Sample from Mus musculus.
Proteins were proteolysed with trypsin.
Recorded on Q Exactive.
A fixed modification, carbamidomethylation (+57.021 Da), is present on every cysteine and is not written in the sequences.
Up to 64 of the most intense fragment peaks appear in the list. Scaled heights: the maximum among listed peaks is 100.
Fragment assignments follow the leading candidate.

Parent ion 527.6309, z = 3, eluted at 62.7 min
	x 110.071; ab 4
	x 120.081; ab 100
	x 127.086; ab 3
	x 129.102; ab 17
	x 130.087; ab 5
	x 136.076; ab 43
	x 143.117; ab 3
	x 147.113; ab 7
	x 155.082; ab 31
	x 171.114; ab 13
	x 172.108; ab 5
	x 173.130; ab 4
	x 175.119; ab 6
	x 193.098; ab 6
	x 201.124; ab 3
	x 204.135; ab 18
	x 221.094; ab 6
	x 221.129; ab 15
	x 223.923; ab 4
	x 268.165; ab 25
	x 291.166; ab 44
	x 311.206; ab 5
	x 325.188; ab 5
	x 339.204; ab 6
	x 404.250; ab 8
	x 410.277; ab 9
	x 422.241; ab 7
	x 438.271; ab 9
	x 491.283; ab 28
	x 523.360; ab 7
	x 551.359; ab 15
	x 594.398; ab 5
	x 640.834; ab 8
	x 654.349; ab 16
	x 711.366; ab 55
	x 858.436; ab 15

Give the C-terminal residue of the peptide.
Lysine (K)

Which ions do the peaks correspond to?
m/z 120.081: immonium F
m/z 127.086: int. PG-CO
m/z 129.102: y1-H2O
m/z 130.087: y1-NH3
m/z 136.076: immonium Y
m/z 143.117: a2
m/z 147.113: y1
m/z 155.082: int. PG
m/z 171.114: b2
m/z 173.130: int. SL-CO
m/z 193.098: int. GY-CO
m/z 201.124: int. SL
m/z 204.135: y2
m/z 221.094: int. GY
m/z 268.165: int. GLP
m/z 291.166: y3
m/z 325.188: int. GLPG
m/z 339.204: int. PGLA
m/z 404.250: y4
m/z 410.277: a5
m/z 438.271: b5
m/z 491.283: y5
m/z 523.360: a6
m/z 551.359: b6
m/z 640.834: y13-NH3++
m/z 654.349: y6
m/z 711.366: y7
m/z 858.436: y8

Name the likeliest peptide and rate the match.
LGLPGLATFGYSLSGK, 0.99

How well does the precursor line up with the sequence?
The theoretical m/z is 527.6276, which gives an error of +6.2 ppm.

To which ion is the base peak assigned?
The annotation at m/z 120.081 is immonium F, which stands for the immonium ion of phenylalanine.

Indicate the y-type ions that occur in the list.
y1, y2, y3, y4, y5, y6, y7 and y8.